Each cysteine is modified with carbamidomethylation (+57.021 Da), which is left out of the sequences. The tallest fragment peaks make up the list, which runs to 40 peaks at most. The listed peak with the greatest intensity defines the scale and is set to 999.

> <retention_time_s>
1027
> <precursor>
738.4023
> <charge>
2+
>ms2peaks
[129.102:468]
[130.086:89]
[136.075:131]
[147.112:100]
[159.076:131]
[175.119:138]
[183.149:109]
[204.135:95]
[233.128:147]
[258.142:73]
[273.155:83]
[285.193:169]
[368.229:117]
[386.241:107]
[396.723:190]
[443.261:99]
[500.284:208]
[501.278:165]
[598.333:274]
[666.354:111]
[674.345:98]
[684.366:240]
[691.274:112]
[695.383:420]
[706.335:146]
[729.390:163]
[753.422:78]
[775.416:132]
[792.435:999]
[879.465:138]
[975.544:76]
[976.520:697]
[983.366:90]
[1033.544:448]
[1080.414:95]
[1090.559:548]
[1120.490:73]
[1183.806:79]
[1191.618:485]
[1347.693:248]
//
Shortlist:
- KGVTGGPSPPPPAASR - 0.99
PTMs: none
Formula: C64H106N20O20
Mass error: +0.6 ppm
Matched intensity: 76%
Precursor neutral mass: 1474.790 Da
Order not shown by the fragments: G2-V3, P12-S15
Matched peaks: 175.119 -> y(1) | 501.278 -> y(5) | 598.333 -> y(6) | 695.383 -> y(7) | 792.435 -> y(8) | 396.723 -> y(8)^2+ | 879.465 -> y(9) | 976.520 -> y(10) | 1033.544 -> y(11) | 1090.559 -> y(12) | 1191.618 -> y(13) | 1347.693 -> y(15) | 674.345 -> y(15)^2+ | 285.193 -> b(3) | 386.241 -> b(4) | 443.261 -> b(5) | 500.284 -> b(6) | 684.366 -> b(8) | 775.416 -> y(8)-NH3 | 368.229 -> b(4)-H2O | 666.354 -> b(8)-H2O | 729.390 -> parent-H2O^2+ | 159.076 -> int TG

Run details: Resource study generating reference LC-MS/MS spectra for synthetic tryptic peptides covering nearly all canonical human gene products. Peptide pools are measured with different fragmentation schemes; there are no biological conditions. Conditions of this sample: run type: standard. Fragmentation | HCD. No biological sample was used; the peptides were synthesised.